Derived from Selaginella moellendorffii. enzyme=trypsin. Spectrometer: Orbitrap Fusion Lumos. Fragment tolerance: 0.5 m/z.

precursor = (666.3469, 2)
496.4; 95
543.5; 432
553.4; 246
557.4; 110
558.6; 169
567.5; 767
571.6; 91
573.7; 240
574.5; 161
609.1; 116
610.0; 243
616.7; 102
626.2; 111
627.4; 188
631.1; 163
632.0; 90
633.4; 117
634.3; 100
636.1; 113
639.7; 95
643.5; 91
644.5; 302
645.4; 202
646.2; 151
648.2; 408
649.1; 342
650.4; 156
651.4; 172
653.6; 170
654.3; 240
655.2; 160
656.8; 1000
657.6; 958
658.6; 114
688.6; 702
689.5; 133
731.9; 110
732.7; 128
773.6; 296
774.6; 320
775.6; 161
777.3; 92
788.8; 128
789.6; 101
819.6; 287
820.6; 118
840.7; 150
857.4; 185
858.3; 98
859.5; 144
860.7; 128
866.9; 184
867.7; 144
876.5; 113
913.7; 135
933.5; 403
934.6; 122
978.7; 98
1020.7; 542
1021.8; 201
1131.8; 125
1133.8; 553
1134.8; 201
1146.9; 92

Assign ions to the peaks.
688.6 = y6 | 819.6 = y7 +M | 933.5 = y8 +N | 1020.7 = y9 +S | 1133.8 = y10 +L | 567.5 = y10²⁺ | 644.5 = b6 | 840.7 = b8 +PV | 689.5 = y6+i | 820.6 = y7+i | 934.6 = y8+i | 1021.8 = y9+i | 1134.8 = y10+i

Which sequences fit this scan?
VVLSNMPVESEK [0.99]

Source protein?
Aminopeptidase (SELMODRAFT_446442, D8SRF0), residues 199 to 210.

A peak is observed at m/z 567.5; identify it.
The ion observed at m/z 567.5 is y10²⁺. It represents the last 10 residues (LSNMPVESEK), charge 2+.